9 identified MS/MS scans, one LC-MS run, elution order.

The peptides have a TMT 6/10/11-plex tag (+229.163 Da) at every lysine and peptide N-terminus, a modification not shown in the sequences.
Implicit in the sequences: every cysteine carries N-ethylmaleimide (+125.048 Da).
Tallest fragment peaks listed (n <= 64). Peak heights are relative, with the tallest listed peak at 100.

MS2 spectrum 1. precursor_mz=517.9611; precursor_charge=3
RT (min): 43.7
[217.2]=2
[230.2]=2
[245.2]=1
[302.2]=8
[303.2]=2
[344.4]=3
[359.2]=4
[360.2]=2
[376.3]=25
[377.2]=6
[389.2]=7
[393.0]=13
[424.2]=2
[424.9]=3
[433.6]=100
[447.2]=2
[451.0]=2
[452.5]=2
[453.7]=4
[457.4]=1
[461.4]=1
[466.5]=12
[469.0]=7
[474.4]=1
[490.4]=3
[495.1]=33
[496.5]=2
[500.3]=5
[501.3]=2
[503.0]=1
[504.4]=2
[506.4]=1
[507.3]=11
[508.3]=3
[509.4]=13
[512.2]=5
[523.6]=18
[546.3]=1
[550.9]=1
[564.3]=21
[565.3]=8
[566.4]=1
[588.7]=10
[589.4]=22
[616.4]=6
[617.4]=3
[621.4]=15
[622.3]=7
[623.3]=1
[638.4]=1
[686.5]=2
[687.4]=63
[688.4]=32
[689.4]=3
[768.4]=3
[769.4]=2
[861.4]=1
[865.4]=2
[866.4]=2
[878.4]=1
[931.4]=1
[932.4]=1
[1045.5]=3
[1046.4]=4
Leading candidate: TDVAAPFGGMK - 99%
Annotated peaks: 344.4 [b5++]; 359.2 [y1-NH3]; 376.3 [y1]; 377.2 [y1 iso1]; 393.0 [b6++]; 433.6 [y6++]; 466.5 [b7++]; 469.0 [y7++]; 490.4 [y2-NH3]; 495.1 [b8++]; 504.4 [y8++]; 507.3 [y2]; 508.3 [y2 iso1]; 523.6 [b9++]; 564.3 [y3]; 565.3 [y3 iso1]; 588.7 [b10++]; 616.4 [b4]; 617.4 [b4 iso1]; 621.4 [y4]; 622.3 [y4 iso1]; 687.4 [b5]; 688.4 [b5 iso1]; 768.4 [y5]; 769.4 [y5 iso1]; 865.4 [y6]; 1045.5 [b9]

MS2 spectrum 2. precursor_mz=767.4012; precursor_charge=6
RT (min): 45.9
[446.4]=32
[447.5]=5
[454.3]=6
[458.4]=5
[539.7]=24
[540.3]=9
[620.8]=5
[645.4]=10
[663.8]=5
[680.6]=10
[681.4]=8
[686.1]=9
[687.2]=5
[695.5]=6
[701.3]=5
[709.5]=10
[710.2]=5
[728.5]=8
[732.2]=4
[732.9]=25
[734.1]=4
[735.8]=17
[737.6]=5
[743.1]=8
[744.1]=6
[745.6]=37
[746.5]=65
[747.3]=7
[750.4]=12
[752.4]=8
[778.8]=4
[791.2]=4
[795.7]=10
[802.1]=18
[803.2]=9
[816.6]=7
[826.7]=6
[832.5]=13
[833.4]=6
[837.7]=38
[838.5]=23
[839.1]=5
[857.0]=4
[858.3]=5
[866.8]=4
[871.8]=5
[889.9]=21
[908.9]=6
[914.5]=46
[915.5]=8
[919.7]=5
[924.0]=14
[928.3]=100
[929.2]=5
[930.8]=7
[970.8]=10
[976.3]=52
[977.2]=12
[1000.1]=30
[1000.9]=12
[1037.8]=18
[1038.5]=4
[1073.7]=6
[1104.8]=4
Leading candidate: EAQKYPNAELAWCQEEHKNQGYYDYVKPR - 99%
Annotated peaks: 446.4 [y5++]; 645.4 [b7++]; 728.5 [y4]; 745.6 [b9++]; 795.7 [y15+++]; 802.1 [b10++]; 837.7 [b11++]; 914.5 [y17+++]; 976.3 [y18+++]; 1000.1 [y19+++]; 1037.8 [y20+++]

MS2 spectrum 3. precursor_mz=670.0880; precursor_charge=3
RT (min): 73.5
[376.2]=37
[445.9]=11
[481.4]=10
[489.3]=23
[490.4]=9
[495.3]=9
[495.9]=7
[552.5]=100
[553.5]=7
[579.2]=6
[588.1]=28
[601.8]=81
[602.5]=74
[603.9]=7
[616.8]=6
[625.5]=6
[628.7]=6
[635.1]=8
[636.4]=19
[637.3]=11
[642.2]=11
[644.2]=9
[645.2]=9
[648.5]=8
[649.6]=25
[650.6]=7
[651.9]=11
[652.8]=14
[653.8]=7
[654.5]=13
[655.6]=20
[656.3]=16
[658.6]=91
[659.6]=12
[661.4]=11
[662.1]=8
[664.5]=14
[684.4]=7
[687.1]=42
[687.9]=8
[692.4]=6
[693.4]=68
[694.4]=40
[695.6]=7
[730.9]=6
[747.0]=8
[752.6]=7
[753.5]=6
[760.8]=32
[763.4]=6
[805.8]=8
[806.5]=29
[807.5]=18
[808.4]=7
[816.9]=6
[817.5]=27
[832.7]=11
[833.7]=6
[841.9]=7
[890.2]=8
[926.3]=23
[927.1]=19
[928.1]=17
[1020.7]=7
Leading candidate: DKSTVNVLGFLK - 99%
Annotated peaks: 376.2 [y1]; 445.9 [b4++]; 489.3 [y2]; 490.4 [y2 iso1]; 495.3 [b5++]; 552.5 [b6++]; 601.8 [b7++]; 636.4 [y3]; 649.6 [b8-H2O++]; 658.6 [b8++]; 684.4 [b2-H2O]; 687.1 [b9++]; 693.4 [y4]; 694.4 [y4 iso1]; 760.8 [b10++]; 806.5 [y5]; 807.5 [y5 iso1]; 816.9 [b11++]; 832.7 [y11++]

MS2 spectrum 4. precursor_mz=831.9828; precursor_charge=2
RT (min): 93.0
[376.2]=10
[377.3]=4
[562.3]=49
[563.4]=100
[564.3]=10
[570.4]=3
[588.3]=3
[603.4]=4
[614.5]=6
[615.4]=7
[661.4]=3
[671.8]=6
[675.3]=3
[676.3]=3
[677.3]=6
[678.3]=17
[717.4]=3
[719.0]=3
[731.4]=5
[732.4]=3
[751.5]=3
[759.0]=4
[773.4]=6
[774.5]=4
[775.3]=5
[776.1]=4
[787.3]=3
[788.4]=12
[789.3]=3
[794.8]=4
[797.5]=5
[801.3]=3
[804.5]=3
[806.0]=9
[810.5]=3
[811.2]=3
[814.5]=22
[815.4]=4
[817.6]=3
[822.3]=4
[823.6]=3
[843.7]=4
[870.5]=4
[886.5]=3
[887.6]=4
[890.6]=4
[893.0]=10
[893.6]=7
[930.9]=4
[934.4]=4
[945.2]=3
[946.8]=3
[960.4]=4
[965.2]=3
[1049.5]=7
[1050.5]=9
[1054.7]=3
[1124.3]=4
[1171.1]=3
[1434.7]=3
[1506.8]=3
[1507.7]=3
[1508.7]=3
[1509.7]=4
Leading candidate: GVIDYIFYSK - 90%
Annotated peaks: 376.2 [y1]; 614.5 [b4]; 773.4 [y4]; 774.5 [y4 iso1]; 886.5 [y5]; 890.6 [b6]; 1049.5 [y6]

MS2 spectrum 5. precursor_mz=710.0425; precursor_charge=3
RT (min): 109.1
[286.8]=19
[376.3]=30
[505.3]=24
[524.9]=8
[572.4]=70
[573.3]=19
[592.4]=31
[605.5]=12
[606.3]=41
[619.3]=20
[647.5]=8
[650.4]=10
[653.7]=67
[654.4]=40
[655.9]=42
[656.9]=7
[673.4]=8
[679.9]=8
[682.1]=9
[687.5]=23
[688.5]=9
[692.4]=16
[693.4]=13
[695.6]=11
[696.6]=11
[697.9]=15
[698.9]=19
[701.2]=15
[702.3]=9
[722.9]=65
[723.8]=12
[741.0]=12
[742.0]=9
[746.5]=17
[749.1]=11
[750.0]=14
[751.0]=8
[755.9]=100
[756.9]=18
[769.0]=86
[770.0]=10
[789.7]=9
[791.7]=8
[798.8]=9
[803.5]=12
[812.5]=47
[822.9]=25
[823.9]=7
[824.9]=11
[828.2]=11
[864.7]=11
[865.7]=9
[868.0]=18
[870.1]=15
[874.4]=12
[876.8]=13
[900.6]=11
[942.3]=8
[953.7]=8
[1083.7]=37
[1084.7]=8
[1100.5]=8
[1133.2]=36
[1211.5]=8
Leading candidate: CEFQDAYVLLSEK - 90%
Annotated peaks: 376.3 [y1]; 505.3 [y2]; 524.9 [b6++]; 592.4 [y3]; 606.3 [b7++]; 655.9 [b8++]; 687.5 [y4-H2O]; 688.5 [y4-H2O iso1]; 697.9 [y10++]; 769.0 [b10++]; 803.5 [b11-H2O++]; 812.5 [b11++]; 868.0 [b12-H2O++]; 1211.5 [b7]

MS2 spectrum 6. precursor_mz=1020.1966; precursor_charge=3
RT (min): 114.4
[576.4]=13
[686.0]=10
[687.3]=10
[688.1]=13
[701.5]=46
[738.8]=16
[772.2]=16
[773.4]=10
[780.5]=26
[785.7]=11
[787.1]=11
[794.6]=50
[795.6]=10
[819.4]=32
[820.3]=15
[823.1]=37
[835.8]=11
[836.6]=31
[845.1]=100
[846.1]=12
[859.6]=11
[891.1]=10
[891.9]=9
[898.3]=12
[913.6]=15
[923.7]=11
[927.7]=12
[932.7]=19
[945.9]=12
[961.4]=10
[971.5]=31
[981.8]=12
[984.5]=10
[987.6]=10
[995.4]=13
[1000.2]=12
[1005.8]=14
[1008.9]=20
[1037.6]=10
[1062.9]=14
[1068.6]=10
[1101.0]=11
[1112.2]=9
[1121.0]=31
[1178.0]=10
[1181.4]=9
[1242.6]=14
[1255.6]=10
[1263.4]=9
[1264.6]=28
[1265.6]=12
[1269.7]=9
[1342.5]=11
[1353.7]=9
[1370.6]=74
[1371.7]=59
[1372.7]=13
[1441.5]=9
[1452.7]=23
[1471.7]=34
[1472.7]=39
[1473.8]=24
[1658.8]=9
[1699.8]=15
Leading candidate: EFSLLTTNEHWTPCILNEAEK - 99%
Annotated peaks: 576.4 [y3]; 686.0 [y9++]; 687.3 [y4-H2O]; 701.5 [b10++]; 794.6 [b11++]; 819.4 [y5 or b5]; 823.1 [y18+++]; 845.1 [b12++]; 1121.0 [y16++ or b16++]; 1178.0 [b17++]; 1242.6 [b18++]; 1255.6 [y8-H2O]; 1264.6 [b9]; 1265.6 [b9 iso1]; 1370.6 [y9]; 1371.7 [y9 iso1]; 1471.7 [y10]; 1472.7 [y10 iso1]

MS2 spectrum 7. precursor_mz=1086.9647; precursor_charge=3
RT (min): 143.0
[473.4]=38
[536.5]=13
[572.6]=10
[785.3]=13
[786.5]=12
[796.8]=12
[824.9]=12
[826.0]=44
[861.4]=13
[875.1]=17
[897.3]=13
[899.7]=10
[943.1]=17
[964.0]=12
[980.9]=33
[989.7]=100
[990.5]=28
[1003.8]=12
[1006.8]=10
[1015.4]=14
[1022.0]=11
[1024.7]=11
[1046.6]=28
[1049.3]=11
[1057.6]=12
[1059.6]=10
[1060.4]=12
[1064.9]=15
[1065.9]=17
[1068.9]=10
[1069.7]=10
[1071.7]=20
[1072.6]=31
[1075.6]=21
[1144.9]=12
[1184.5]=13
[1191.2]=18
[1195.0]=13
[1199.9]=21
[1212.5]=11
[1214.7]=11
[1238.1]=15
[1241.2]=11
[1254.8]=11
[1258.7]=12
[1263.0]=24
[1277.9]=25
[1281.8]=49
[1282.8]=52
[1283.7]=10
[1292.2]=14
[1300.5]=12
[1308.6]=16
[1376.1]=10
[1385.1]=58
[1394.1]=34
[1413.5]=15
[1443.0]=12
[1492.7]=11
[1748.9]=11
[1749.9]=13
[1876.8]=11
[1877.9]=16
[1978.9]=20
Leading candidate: VLDDLPENSPINIVQTPIPITTSVPK - 90%
Annotated peaks: 473.4 [y2]; 536.5 [y8++]; 572.6 [y3]; 861.4 [y6]; 875.1 [b14++]; 980.9 [b16-H2O++]; 989.7 [b16++]; 1071.7 [y8]; 1199.9 [b20++]; 1238.1 [y21++]; 1281.8 [y10]; 1385.1 [b24-H2O++]; 1394.1 [b24++]; 1748.9 [b14]; 1749.9 [b14 iso1]

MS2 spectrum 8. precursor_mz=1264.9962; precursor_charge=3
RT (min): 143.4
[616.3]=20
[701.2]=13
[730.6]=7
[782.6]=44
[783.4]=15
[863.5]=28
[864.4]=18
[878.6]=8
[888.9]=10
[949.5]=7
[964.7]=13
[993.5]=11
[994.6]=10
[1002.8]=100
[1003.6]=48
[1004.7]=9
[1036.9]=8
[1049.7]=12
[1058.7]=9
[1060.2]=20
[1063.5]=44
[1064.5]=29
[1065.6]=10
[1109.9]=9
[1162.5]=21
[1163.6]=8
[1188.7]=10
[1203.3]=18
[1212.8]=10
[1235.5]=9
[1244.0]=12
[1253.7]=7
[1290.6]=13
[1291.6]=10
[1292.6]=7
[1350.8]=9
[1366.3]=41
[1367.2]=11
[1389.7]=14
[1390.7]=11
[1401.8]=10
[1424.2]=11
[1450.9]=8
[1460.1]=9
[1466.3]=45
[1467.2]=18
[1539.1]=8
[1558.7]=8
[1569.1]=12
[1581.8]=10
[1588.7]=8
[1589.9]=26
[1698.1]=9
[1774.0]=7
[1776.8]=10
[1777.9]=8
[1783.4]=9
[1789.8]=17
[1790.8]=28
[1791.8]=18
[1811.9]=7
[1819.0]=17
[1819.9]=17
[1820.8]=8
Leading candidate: GLTDNFADVQVSVVDCPDLTKEPFTFPVR - 90%
Annotated peaks: 616.3 [b4]; 782.6 [y11++]; 863.5 [y7]; 864.4 [y7 iso1]; 949.5 [y22+++]; 993.5 [y14-H2O++]; 1002.8 [y14++]; 1060.2 [y15++ or y25+++]; 1063.5 [b8]; 1064.5 [b8 iso1]; 1109.9 [y16++]; 1162.5 [b9]; 1163.6 [b9 iso1]; 1290.6 [b10]; 1291.6 [b10 iso1]; 1389.7 [b11]; 1390.7 [b11 iso1]; 1558.7 [b13-NH3]; 1789.8 [b15]

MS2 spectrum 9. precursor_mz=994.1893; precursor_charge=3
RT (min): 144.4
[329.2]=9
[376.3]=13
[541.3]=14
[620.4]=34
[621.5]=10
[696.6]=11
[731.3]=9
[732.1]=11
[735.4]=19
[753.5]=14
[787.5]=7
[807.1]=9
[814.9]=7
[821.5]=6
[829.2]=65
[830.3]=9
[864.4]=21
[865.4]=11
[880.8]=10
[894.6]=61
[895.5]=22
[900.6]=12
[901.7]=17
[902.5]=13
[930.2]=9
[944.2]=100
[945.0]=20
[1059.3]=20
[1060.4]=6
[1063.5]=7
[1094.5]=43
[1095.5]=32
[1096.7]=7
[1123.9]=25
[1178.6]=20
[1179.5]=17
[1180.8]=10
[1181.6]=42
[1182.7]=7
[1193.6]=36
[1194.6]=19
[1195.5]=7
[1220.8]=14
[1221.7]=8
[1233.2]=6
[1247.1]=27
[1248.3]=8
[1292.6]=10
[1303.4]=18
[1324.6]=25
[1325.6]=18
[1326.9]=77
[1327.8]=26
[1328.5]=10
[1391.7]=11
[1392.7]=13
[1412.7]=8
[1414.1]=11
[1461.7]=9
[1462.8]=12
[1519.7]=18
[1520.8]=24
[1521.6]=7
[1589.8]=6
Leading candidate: VPDVLFYDNVQHMVVMEDMLK - 99%
Annotated peaks: 329.2 [b1]; 376.3 [y1]; 541.3 [b3]; 620.4 [y3]; 621.5 [y3 iso1]; 696.6 [b10++]; 731.3 [y10++]; 735.4 [y4]; 753.5 [b5]; 829.2 [b12++]; 864.4 [y5]; 865.4 [y5 iso1]; 894.6 [b13++]; 900.6 [b6]; 901.7 [y13++]; 944.2 [b14++]; 1059.3 [b16++]; 1063.5 [b7]; 1094.5 [y7]; 1095.5 [y7 iso1]; 1123.9 [b17++]; 1178.6 [b8]; 1179.5 [b8 iso1]; 1193.6 [y8]; 1194.6 [y8 iso1]; 1220.8 [y18++]; 1247.1 [b19++]; 1292.6 [b9]; 1303.4 [b20++]; 1324.6 [y9]; 1325.6 [y9 iso1]; 1326.9 [y20++]; 1391.7 [b10]; 1461.7 [y10]; 1519.7 [b11]; 1589.8 [y11]

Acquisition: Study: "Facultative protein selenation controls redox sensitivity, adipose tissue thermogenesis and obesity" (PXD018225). Taxonomy: Mus musculus. Proteins were cut into peptides with trypsin. MS instrument: LTQ Orbitrap Velos | fragmentation: CID. Fragment m/z values are accurate only to about 0.5.